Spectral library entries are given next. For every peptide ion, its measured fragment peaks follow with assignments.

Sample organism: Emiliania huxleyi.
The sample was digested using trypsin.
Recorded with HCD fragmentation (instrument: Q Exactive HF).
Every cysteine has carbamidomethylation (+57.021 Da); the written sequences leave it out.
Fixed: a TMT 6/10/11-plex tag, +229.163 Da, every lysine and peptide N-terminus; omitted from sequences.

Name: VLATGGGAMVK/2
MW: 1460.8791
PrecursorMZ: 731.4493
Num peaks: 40
136.08 4
158.09 3
173.15 6
175.12 10
175.16 4
176.16 6
186.15 6
188.16 11
229.17 4
230.17 100 whole tag
248.18 7
273.21 5
287.19 5
301.21 5
301.24 10 a1
315.26 4
329.24 15 b1
330.23 4
331.22 6
343.25 6
358.23 4
359.21 10 y5-NH3^2+
376.28 25 y1
393.23 4
400.28 4
414.29 4
442.32 6 b2
446.24 2
472.30 4
473.33 3
475.34 3 y2
506.32 3
513.36 4 b3
529.32 6
545.38 2
600.36 4
617.35 2
618.37 2
630.35 3
698.90 3
Confidence in the match: firm, 99%

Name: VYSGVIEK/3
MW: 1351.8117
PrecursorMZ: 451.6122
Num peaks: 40
120.08 27
136.08 7 Y immonium
173.15 4
175.12 9
176.16 5
184.10 12
186.15 5
188.16 6
215.14 9
229.17 5
230.17 100 whole tag
244.16 5 y2-H2O^2+
247.13 7
248.18 11
301.24 14 a1
315.26 5
329.24 23 b1
343.25 7
376.28 74 y1
400.28 12
485.37 5
487.31 11 y2-H2O
489.36 5
492.30 10 b2
505.32 46 y2
513.36 5
523.31 7
531.26 11
537.30 5
561.32 6 b3-H2O
579.33 15 b3
586.41 8
600.39 4 y3-H2O
608.36 4 a4
618.35 7 b4-H2O
618.40 11 y3
636.36 40 b4
674.44 4
707.43 9 a5
735.42 8 b5
Confidence in the match: firm, 99%

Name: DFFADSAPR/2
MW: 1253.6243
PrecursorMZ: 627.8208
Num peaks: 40
110.07 4
115.09 6
120.08 7 F immonium
136.08 3
140.08 9
158.09 7 y1-NH3
173.15 7
175.12 15 y1
176.16 6
186.15 7
188.16 7
212.14 5
226.12 5
229.17 5
230.17 100 whole tag
239.14 9
248.18 11
255.15 21 y2-NH3
272.17 6 y2
273.21 8
301.21 4
315.26 24
342.27 5
343.25 43
345.20 17 b1
376.28 23
428.34 4
430.24 31 y4
433.27 3
456.34 16
464.27 5 a2
477.32 3
492.27 7 b2
574.38 30
611.34 3 a3
639.33 8 b3
799.49 8
825.40 9 b5
910.44 4 y8
912.43 3 b6
Confidence in the match: firm, 99%